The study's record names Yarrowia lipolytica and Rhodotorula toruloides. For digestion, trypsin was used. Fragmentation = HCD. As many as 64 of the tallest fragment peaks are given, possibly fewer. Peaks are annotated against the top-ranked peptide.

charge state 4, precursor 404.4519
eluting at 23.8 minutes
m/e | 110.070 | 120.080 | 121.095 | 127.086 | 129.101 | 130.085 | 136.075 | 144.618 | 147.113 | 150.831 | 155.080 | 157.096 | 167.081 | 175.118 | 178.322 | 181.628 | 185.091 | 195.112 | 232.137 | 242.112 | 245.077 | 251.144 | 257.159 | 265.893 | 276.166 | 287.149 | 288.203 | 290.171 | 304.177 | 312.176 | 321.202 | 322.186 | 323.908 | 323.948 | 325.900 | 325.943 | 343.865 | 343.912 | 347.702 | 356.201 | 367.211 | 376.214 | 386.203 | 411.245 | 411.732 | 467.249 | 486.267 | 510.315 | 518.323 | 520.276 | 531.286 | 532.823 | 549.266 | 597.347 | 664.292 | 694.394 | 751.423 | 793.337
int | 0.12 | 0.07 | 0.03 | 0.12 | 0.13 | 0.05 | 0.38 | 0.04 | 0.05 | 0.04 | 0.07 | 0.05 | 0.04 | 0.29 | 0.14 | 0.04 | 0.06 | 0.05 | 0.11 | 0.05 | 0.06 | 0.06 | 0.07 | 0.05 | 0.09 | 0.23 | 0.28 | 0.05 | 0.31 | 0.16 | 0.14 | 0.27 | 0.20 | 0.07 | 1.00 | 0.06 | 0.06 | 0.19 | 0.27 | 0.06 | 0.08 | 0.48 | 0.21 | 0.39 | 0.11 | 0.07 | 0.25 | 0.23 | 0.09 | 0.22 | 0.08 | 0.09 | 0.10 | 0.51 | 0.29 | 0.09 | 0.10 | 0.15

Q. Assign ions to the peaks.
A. 175.118: y1 +R, 312.176: y2 +H, 411.245: y3 +V, 510.315: y4 +V, 597.347: y5 +S, 694.394: y6 +P, 347.702: y6^2+, 232.137: y6^3+, 751.423: y7 +G, 376.214: y7^2+, 251.144: y7^3+, 411.732: y8^2+ +A, 257.159: b2 +KQ, 386.203: b3 +E, 549.266: b4 +Y, 664.292: b5 +D, 793.337: b6 +E, 290.171: y5-H2O^2+, 367.211: y7-H2O^2+, 467.249: y9-H2O^2+, 120.080: b2-H2O^2+, 185.091: b3-NH3^2+, 127.086: internal-GP-CO, 155.080: internal-GP, 242.112: internal-GPS, 245.077: internal-DE, 110.070: imm H, 136.075: imm Y

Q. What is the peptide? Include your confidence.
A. KQEYDEAGPSVVHR
P(correct): 99%
Lower-ranked matches: nothing close

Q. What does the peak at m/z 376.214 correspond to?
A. That peak, m/z 376.214, is y7^2+: the last 7 residues (GPSVVHR), charge 2+.

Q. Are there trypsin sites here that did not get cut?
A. Cleavage was missed after K1, for a total of 1.

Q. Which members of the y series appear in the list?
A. y1, y2, y3, y4, y5, y6, y7 and y8.